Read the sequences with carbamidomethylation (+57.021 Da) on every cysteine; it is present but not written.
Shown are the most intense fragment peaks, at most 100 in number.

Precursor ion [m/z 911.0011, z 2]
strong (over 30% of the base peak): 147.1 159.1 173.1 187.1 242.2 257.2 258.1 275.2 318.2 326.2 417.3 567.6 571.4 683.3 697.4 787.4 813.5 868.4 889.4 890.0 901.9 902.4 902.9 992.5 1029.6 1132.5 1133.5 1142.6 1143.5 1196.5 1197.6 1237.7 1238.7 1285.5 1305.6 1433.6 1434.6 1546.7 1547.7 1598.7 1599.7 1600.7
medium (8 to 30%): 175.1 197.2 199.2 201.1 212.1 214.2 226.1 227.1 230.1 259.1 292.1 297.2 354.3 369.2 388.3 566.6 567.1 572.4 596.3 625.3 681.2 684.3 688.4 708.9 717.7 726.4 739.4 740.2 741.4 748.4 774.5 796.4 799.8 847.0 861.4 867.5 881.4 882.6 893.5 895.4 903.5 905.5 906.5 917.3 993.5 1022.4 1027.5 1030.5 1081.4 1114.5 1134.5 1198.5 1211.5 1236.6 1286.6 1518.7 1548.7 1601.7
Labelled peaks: 1029.6 is b(8); 1142.6 is b(9); 1433.6 is b(11); 275.2 is y(2); 1547.7 is b(12) M+1; 901.9 is parent-H2O²⁺; 1546.7 is b(12); 787.4 is b(6); 1143.5 is b(9) M+1; 147.1 is y(1); 1305.6 is b(10); 257.2 is y(2)-H2O; 1434.6 is b(11) M+1; 1030.5 is b(8) M+1; 388.3 is y(3); 227.1 is b(2); 774.5 is y(6)-H2O; 1518.7 is a(12); 199.2 is a(2); 1114.5 is a(9)
Likeliest peptide: LIERCDLEIYQLKK
Probability: 0.99
PTMs: only the fixed ones
Precursor error: +0.6 ppm
Cleavages seen: 8 of 13
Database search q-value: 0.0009
From protein: Periplakin (PPL, O60437)
Residues: 1261-1274
Protein's organism: Homo sapiens
Neutral mass: 1819.988 Da

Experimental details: Source organism: Homo sapiens. Recorded for this sample: material: cervical cytology cells (ThinPrep liquid-based sample); method: Orbitrap Fusion, DDA. The protease used was trypsin. Fragment masses are of low resolution, good to about 0.5 m/z.